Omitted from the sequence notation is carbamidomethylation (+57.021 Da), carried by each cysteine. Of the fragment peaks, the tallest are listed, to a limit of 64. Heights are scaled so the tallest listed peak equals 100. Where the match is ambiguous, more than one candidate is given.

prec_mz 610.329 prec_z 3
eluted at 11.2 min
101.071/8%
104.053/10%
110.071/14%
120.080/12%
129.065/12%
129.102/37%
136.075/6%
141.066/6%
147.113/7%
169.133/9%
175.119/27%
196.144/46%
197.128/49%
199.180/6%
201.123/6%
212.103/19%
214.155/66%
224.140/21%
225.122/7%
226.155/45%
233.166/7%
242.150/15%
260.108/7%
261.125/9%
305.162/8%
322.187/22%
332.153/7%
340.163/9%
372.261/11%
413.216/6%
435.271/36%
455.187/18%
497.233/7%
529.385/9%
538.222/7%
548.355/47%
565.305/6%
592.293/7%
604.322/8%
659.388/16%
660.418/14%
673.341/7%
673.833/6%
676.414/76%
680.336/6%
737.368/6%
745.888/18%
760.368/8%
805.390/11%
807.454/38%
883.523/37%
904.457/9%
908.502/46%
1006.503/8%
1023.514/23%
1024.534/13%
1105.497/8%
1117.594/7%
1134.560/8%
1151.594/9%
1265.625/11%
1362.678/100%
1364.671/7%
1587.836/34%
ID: QLPKPNQDTMQILFR
Probability correct: 99%
Other candidates: n/a
Modifications: none
Monoisotopic mass: 1827.9665 Da
Intensity explained: 65%
Bond coverage: 12 of 14
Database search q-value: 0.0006
Order taken from the database: Q1-L2, Q7-D8
Fragment annotation:
- 1362.678: y11+
- 676.414: y5+
- 214.155: a2+
- 548.355: y4+
- 908.502: y7+
- 226.155: int. PK
- 807.454: y6+
- 435.271: y3+
- 1587.836: y13+
- 175.119: y1+
- 322.187: y2+
- 224.140: b2-H2O+
- 212.103: int. PN
- 455.187: int. PNQD
- 745.888: y12++
- 659.388: y5-NH3+
- 242.150: b2+
- 120.080: F immonium
- 1265.625: y10+
- 104.053: M immonium
- 340.163: int. PNQ
- 904.457: b8-NH3+
- 1151.594: y9+
- 101.071: a1+
- 604.322: prec-H2O+++
- 1006.503: y8-NH3+
- 1134.560: y9-NH3+
- 305.162: y2-NH3+
- 260.108: int. MQ
- 225.122: b2-NH3+
- 680.336: int. PKPNQD
- 565.305: int. PKPNQ

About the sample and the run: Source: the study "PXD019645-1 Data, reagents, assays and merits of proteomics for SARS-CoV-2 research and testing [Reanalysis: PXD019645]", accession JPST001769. The sample was digested using trypsin. Mass spectrometer used: Orbitrap Fusion Lumos.